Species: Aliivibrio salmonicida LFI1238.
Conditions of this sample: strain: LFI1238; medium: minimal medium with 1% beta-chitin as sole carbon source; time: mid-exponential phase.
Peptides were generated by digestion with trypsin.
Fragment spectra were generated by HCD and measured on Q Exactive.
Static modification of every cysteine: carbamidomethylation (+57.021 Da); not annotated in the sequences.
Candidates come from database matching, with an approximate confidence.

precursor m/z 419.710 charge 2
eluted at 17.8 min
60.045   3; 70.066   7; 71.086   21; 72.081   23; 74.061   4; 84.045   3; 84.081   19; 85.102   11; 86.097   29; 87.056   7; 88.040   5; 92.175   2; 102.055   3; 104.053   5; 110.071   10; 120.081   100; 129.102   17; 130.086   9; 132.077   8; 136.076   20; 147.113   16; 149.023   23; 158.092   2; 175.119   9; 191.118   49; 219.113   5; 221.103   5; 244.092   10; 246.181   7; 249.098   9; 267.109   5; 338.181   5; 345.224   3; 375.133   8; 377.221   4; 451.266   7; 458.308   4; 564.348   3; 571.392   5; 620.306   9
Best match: AFNEMVK
Reliability: very high
Not ruled out: -
Calculated mass: 837.4055 Da
Matched intensity: 59%
Stretches of unproven order: A1-F2, N3-E4
Ions assigned: imm. V (72.081), imm. E-H2O (84.045), imm. K-NH3 (84.081), imm. N (87.056), imm. E (102.055), imm. M (104.053), imm. F (120.081), y1-H2O (129.102), y1-NH3 (130.086), y1 (147.113), a2 (191.118), b2 (219.113), int(NE) (244.092), y2 (246.181), int(NEM) (375.133), y3 (377.221), y5 (620.306)